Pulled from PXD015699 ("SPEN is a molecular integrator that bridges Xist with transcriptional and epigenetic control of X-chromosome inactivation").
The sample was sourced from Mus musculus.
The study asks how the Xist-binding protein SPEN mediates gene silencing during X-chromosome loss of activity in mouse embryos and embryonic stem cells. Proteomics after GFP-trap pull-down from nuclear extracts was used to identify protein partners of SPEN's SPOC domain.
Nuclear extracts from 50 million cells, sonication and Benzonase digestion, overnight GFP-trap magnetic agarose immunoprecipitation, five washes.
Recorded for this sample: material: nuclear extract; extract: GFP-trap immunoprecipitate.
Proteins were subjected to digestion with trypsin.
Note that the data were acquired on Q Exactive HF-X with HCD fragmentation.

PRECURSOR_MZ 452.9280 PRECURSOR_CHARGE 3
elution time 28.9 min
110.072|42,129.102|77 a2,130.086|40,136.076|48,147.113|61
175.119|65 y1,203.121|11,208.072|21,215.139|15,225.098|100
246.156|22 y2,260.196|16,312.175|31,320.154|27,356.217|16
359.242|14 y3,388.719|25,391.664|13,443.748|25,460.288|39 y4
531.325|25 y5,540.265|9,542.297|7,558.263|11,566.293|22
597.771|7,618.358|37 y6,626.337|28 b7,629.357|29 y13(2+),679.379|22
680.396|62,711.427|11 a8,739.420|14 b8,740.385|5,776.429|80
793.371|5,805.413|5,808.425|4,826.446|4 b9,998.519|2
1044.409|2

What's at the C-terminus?
Arginine, R.

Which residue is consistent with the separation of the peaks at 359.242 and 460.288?
A gap of 101.046 fits threonine (T), residue mass 101.048.

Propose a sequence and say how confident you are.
{"VGQRGAGLSATIAR": "99%"}

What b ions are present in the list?
b7, b8 and b9.